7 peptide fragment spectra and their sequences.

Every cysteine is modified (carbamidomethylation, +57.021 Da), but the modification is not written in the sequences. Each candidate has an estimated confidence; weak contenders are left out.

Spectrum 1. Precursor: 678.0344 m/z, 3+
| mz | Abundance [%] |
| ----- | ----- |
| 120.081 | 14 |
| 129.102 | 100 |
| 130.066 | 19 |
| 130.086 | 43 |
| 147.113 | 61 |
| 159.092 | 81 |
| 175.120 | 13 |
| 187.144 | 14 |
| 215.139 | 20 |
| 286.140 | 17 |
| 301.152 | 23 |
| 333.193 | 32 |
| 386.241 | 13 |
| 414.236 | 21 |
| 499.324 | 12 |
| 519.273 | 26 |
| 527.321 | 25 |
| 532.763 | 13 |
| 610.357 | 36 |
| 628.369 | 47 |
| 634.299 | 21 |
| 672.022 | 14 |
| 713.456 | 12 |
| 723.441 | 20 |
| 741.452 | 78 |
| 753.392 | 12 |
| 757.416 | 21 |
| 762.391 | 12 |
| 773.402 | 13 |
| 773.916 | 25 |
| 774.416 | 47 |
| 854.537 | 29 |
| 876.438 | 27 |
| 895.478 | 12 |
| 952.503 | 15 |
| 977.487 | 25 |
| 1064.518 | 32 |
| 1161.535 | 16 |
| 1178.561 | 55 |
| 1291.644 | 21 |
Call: KGDILTLLNSTNKDWWK (prob. 0.99)
Identified fragments: y1-H2O = 129.102 | immonium W = 159.092 | b7 = 741.452 | y1 = 147.113 | y9 = 1178.561 | b6 = 628.369 | y1-NH3 = 130.086 | b6-H2O = 610.357 | y2 = 333.193 | y8 = 1064.518 | b8 = 854.537 | y6 = 876.438 | y3 = 519.273 | b5 = 527.321 | y7 = 977.487 | b3 = 301.152 | b14++ = 757.416 | y10 = 1291.644 | y4 = 634.299 | b4 = 414.236 | b7-H2O = 723.441 | internal LT = 215.139 | internal GDI = 286.140 | y9-NH3 = 1161.535 | y16++ = 952.503 | internal LT-CO = 187.144 | a4 = 386.241 | y8++ = 532.763 | a7 = 713.456 | y5 = 762.391 | a5 = 499.324 | y12++ = 753.392

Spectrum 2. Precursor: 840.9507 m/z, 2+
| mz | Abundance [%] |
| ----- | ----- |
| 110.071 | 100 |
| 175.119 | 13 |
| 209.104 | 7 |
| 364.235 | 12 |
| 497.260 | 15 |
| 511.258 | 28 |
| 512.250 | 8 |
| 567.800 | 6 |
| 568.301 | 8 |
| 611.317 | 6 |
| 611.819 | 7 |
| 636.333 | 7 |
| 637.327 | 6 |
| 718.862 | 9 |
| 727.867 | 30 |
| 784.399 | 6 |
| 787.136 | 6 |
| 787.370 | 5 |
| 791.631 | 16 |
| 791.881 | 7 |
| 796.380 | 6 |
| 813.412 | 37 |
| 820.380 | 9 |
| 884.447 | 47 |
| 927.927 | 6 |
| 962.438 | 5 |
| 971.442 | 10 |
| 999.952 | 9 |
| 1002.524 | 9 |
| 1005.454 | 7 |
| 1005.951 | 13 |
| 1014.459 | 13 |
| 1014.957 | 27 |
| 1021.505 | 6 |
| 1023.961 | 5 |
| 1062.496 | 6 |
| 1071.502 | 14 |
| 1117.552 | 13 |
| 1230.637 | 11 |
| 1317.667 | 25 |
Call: LLHSLDQAKEELER (prob. 0.99)
Identified fragments: immonium H = 110.071 | y12++ = 727.867 | y11 = 1317.667 | y9 = 1117.552 | y1 = 175.119 | b3 = 364.235 | y10 = 1230.637 | y12-H2O++ = 718.862 | y8 = 1002.524

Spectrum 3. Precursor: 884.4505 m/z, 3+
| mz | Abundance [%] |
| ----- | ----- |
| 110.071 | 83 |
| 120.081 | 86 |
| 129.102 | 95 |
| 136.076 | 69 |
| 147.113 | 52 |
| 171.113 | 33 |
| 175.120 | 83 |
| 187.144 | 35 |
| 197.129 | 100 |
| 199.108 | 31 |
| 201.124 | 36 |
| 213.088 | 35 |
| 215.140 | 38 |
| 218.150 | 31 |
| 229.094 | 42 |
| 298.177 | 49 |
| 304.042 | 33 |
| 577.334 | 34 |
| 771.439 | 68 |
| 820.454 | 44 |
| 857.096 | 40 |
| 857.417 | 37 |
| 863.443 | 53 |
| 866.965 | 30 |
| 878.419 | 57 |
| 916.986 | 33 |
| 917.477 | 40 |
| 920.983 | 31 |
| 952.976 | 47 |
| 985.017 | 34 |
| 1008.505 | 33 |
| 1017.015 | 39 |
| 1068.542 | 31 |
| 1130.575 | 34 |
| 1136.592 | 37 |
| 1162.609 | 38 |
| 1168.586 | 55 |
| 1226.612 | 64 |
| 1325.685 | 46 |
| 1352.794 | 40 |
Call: LTTPTYGDLNHLVSATM[Oxidation]SGVTTSLR (prob. 0.90)
Identified fragments: b2-H2O = 197.129 | immonium H = 110.071 | y1 = 175.120 | immonium Y = 136.076 | y12 = 1226.612 | y22++ = 1168.586 | b3-H2O = 298.177 | y13 = 1325.685 | y8 = 820.454 | y12-CH4SO = 1162.609 | b2 = 215.140 | y22-CH4SO++ = 1136.592 | a2 = 187.144 | y5 = 577.334 | y10 = 1068.542

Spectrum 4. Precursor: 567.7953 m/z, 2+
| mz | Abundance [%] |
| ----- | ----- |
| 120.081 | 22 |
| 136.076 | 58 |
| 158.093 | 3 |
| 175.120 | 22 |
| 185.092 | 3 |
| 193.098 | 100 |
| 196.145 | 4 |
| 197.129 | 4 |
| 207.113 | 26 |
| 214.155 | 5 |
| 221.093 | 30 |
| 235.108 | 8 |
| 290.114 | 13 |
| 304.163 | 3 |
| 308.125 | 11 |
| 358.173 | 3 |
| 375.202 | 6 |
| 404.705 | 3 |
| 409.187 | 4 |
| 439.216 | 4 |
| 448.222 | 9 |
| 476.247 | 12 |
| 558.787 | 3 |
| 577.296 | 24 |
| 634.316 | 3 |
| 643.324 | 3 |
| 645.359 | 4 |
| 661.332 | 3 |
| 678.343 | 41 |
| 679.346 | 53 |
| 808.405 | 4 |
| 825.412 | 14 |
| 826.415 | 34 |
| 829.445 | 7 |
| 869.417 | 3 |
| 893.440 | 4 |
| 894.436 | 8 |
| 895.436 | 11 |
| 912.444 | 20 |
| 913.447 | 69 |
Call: QITM[Oxidation]EELVR (prob. 0.90)
Identified fragments: y1 = 175.120 | y7-CH4SO = 829.445 | a2 = 214.155 | y5 = 645.359 | y7 = 893.440 | precursor-H2O++ = 558.787 | y1-NH3 = 158.093

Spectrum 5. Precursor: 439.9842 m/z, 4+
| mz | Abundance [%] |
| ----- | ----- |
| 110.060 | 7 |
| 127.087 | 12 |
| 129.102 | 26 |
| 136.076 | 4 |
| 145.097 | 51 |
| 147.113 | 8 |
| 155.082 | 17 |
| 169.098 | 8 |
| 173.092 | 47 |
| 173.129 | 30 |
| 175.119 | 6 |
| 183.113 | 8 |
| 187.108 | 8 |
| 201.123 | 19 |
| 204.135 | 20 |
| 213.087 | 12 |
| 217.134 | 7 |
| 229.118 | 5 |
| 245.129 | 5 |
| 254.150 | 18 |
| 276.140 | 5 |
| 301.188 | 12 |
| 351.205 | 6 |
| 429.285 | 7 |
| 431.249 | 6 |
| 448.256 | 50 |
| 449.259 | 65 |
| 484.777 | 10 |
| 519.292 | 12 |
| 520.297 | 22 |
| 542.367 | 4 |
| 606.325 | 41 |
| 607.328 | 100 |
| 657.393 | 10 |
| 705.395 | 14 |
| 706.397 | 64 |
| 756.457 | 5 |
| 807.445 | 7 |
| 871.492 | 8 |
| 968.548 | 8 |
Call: VEGEM[Oxidation]KVPDVDIKGPK (prob. 0.99)
Identified fragments: y12+++ = 448.256 | y1-H2O = 129.102 | a2 = 201.123 | y3 = 301.188 | y6 = 657.393 | y9++ = 484.777 | y8 = 871.492 | y9 = 968.548 | y1 = 147.113 | y4 = 429.285 | b2 = 229.118 | y7 = 756.457 | y5 = 542.367

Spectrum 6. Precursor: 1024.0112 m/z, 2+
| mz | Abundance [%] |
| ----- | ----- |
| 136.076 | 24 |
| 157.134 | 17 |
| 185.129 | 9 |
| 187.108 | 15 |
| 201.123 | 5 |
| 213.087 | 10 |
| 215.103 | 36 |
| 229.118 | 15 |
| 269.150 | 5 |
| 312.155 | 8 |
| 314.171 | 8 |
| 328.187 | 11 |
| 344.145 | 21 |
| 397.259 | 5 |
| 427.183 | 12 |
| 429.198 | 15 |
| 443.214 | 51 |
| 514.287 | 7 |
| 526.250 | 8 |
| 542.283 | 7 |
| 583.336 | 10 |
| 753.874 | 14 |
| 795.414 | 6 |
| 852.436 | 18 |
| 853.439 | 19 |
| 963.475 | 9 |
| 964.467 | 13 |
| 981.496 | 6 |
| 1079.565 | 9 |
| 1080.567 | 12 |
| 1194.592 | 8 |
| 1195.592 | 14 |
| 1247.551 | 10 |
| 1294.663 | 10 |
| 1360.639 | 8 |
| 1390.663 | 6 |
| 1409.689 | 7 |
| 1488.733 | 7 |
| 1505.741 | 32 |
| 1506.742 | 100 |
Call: VDIDVPDVDVQGPDWHLK (prob. 0.99)
Identified fragments: b4 = 443.214 | b2 = 215.103 | y13 = 1505.741 | internal DID = 344.145 | b8 = 853.439 | y7 = 852.436 | internal DVDV = 429.198 | a2 = 187.108 | internal DI = 229.118 | b11 = 1195.592 | internal DVPD = 427.183 | y9 isotope = 1080.567 | b3 = 328.187 | y4 = 583.336 | internal PD = 213.087 | y8-NH3 = 963.475 | y9 = 1079.565 | y10 = 1194.592 | internal VDV = 314.171 | internal PDVDV = 526.250 | internal DVP = 312.155 | b5 = 542.283 | a5 = 514.287 | y6 = 795.414 | y12-H2O = 1390.663 | y3 = 397.259 | internal DI-CO = 201.123

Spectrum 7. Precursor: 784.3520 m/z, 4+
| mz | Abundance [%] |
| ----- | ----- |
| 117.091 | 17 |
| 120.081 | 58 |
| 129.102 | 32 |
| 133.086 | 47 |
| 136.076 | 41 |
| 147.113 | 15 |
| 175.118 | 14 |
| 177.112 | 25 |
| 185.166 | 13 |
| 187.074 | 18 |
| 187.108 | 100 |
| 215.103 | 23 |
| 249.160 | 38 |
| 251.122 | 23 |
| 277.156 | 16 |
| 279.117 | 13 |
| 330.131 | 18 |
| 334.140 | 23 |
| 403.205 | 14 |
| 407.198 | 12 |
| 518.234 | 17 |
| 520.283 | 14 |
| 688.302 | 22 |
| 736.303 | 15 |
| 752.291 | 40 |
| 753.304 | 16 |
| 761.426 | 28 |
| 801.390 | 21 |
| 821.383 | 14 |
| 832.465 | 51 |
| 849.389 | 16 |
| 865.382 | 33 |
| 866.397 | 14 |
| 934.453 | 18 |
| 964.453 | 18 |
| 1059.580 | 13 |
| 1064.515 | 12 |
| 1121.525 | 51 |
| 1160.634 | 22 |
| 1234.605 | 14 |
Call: MFFDAELSQM[Oxidation]QTHVSDTSVVLSM[Oxidation]DNNR (prob. 0.85)
Identified fragments: immonium F = 120.081 | y6 = 752.291 | y7 = 865.382 | a2 = 251.122 | internal FDA = 334.140 | y6-CH4SO = 688.302 | y7-CH4SO = 801.390 | y8 = 964.453 | y4 = 518.234 | y1 = 175.118 | y3 = 403.205 | b2 = 279.117

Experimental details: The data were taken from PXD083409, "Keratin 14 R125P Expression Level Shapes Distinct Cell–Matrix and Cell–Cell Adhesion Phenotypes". Species of origin: Homo sapiens. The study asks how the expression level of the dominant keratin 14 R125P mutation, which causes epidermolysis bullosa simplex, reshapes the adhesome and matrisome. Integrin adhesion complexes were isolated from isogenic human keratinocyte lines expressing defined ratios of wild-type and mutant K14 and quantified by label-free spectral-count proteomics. Cells grown 72 h, crosslinked with DTBP, lysed in RIPA, cell bodies washed off, adhesion complexes scraped, acetone-precipitated, in-gel trypsin digested; nanoLC-MS/MS (UltiMate 3000, Q Exactive HF, 60 min gradient), Mascot/Scaffold spectral counting. For digestion, trypsin was used. MS/MS acquired on Q Exactive HF.